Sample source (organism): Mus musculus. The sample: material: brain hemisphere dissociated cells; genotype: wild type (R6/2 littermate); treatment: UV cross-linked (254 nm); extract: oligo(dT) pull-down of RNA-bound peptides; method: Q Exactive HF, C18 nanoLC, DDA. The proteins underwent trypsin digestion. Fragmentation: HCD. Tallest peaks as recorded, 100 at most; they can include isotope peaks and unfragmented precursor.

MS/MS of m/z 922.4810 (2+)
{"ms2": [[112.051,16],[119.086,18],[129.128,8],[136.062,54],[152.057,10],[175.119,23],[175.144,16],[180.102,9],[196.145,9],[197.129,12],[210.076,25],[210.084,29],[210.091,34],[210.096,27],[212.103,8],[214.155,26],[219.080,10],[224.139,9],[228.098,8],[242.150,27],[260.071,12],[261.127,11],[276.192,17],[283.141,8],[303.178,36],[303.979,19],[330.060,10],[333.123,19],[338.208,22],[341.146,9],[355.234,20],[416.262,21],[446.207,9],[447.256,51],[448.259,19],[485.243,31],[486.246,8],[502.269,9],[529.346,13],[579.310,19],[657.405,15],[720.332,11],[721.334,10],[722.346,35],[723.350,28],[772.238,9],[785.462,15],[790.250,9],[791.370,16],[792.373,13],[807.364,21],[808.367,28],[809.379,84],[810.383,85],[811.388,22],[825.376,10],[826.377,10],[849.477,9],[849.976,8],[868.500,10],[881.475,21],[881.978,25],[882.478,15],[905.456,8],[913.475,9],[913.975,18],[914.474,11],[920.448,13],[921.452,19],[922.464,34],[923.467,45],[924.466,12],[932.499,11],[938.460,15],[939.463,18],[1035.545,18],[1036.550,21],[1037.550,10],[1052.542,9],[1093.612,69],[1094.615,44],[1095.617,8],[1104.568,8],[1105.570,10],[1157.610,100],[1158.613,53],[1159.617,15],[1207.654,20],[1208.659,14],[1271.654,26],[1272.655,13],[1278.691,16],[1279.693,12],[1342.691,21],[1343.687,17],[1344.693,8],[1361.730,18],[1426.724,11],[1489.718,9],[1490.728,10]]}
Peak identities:
y1	175.119
y2	303.178
y3	416.262
y4	529.346
y5	657.405
y6	785.462
y7	932.499
y9	1157.610
y9++	579.310
y10	1271.654
y11	1342.691
y12	1489.718
b2	242.150
b3	355.234
b4	502.269
y7-CH4SO	868.500
y9-CH4SO	1093.612
y10-CH4SO	1207.654
y11-CH4SO	1278.691
b2-H2O	224.139
b3-NH3	338.208
b4-NH3	485.243
a2	214.155
precursor-H2O++	913.475
precursor-NH3++	913.975
int(ANP)	283.141
int(M[+15.9949]AN)	333.123
int(IM[+15.9949]AN)	446.207
b4-NH3 isotope	486.246
precursor-NH3++ isotope	914.474
y9-CH4SO isotope	1094.615
y9-CH4SO 2nd isotope	1095.617
y9 isotope	1158.613
y9 2nd isotope	1159.617
y10-CH4SO isotope	1208.659
y10 isotope	1272.655
y11-CH4SO isotope	1279.693
y11 isotope	1343.687
y11 2nd isotope	1344.693
y12 isotope	1490.728
Assignment: QLIM[+15.9949]ANPQM[+15.9949]QQLIQR (confidence 0.99)
PTMs: oxidation on M4 and oxidation on M9
Error: +1.6 ppm
Backbone bonds with an ion: 12 of 14
Residues the ladder does not order: Q1-L2, P7-Q8